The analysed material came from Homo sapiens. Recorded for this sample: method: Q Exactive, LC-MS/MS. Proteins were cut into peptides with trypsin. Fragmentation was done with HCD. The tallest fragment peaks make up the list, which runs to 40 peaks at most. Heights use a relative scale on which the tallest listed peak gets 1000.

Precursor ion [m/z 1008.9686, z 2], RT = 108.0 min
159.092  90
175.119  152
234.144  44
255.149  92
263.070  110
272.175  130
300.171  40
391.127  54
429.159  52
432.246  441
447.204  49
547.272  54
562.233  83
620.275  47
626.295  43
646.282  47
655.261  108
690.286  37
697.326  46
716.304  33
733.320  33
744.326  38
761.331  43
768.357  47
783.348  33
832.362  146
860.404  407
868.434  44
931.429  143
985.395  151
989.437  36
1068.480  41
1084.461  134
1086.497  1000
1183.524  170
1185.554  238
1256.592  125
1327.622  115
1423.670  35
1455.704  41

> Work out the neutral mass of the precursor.
Mass (neutral) 2015.923 Da, computed as (m/z − 1.00728) × 2.

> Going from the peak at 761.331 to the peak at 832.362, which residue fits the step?
The residue mass of alanine (A) is 71.037, which matches the gap of 71.031.

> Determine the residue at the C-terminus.
K, that is, lysine.

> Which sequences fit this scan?
WLM[+15.9949]DGAAAVPEPSEDPTSK, probability 99%

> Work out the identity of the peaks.
159.09 immonium W, 234.14 y2, 263.07 internal M[+15.9949]D, 272.18 a2, 300.17 b2, 391.13 internal M[+15.9949]DGA, 429.16 internal PSED, 432.25 y4, 447.20 b3, 547.27 y5, 562.23 b4, 626.30 b6-CH4SO, 690.29 b6, 697.33 b7-CH4SO, 761.33 b7, 832.36 b8, 860.40 y8, 931.43 b9, 989.44 y9, 1068.48 y10-H2O, 1086.50 y10, 1185.55 y11, 1256.59 y12, 1327.62 y13, 1455.70 y15

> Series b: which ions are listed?
b2, b3, b4, b6, b7, b8 and b9.

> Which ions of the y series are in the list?
y2, y4, y5, y8, y9, y10, y11, y12, y13 and y15.

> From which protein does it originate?
Paralemmin-3 (PALM3, A6NDB9), residues 50 to 68.

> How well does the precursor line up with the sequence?
Calculated m/z: 1008.9646; error: +4.0 ppm.